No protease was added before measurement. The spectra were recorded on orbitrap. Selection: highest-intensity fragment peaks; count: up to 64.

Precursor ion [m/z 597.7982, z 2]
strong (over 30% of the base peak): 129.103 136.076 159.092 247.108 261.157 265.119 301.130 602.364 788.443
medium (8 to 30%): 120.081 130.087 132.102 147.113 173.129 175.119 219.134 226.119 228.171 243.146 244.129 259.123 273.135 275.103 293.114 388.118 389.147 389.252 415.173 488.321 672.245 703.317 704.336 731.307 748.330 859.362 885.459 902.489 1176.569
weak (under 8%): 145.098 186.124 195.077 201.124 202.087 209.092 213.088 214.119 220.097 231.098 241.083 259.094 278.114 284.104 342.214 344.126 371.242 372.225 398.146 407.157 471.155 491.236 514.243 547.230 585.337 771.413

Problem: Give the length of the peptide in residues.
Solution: 9 amino acid residues.

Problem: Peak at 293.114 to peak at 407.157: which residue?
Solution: Difference 114.043, in line with asparagine (N) (residue mass 114.043).

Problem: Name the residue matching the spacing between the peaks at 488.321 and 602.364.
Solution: Delta = 114.043; match: asparagine (N) (residue mass 114.043).

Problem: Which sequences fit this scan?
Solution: EYNWNVKNK, 99%

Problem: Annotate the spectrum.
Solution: 129.10 (y1-18), 130.09 (y1-17), 136.08 (Imm-Y), 147.11 (y1), 159.09 (Imm-W), 186.12 (internal NV-28), 214.12 (internal NV), 228.17 (internal VK), 243.15 (y2-18), 244.13 (y2-17), 261.16 (y2), 265.12 (a2), 273.14 (internal NW-28), 275.10 (b2-18), 278.11 (internal YN), 293.11 (b2), 301.13 (internal NW), 342.21 (internal NVK), 371.24 (y3-18), 372.23 (y3-17), 389.15 (b3-18), 389.25 (y3), 407.16 (b3), 415.17 (internal NWN), 488.32 (y4), 514.24 (internal NWNV), 585.34 (y5-17), 602.36 (y5), 771.41 (y6-17), 788.44 (y6), 885.46 (y7-17), 902.49 (y7)

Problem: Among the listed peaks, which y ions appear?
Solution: y1, y2, y3, y4, y5, y6 and y7.